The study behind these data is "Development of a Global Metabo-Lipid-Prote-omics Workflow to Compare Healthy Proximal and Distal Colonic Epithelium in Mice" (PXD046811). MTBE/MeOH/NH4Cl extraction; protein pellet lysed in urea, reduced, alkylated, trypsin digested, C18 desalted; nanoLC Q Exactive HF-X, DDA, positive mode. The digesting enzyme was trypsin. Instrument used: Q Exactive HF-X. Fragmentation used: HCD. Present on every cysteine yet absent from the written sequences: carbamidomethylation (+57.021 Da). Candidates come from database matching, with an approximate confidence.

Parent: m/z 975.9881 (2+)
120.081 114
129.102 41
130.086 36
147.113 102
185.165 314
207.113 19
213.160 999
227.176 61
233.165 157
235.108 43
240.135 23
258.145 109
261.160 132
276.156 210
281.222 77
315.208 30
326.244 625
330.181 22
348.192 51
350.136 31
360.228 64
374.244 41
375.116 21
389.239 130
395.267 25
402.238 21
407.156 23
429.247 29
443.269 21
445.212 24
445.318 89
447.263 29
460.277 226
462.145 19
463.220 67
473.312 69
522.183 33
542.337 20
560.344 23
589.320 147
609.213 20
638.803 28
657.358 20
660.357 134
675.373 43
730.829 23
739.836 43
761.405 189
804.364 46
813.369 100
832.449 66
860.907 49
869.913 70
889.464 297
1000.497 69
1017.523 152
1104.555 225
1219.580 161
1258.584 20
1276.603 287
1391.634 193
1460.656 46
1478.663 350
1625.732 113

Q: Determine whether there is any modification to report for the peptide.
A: Yes: deamidation on N8.

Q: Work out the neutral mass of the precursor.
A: 1949.962 Da, where the mass equals 2 times (m/z − 1.00728).

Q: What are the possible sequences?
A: VLLFSDGN(+0.98)SQGATAEAIEK, 99%

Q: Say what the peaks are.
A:
imm(F)	120.08
y1-H2O	129.10
y1-NH3	130.09
y1	147.11
a2	185.17
int. FS-CO	207.11
b2	213.16
int. LL	227.18
int. LF-CO	233.17
int. FS	235.11
y2-H2O	258.15
int. LF	261.16
y2	276.16
b3	326.24
int. LFS-H2O	330.18
int. LFS	348.19
int. FSD	350.14
int. LLF	374.24
int. SDGN(+0.98)	375.12
y3	389.24
int. FSDG	407.16
a4	445.32
y4	460.28
int. LFSD	463.22
b4	473.31
b5-H2O	542.34
b5	560.34
y5	589.32
y13++	638.80
b6-H2O	657.36
y6	660.36
b6	675.37
y15-H2O++	730.83
y15++	739.84
y7	761.41
y16-H2O++	804.36
y16++	813.37
y8	832.45
y17-H2O++	860.91
y17++	869.91
y9	889.46
y10-NH3	1000.50
y10	1017.52
y11	1104.56
y12	1219.58
y13-H2O	1258.58
y13	1276.60
y14	1391.63
y15-H2O	1460.66
y15	1478.66
y16	1625.73

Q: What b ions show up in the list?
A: b2, b3, b4, b5 and b6.

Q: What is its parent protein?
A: Collagen alpha-1(VI) chain (Col6a1, Q04857), residues 936 to 954.

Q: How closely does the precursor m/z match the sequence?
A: The calculated m/z equals 975.9864; accordingly, the error equals +1.8 ppm.

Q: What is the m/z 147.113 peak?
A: That's y1 at m/z 147.113, in other words the last residue (K), charge 1+.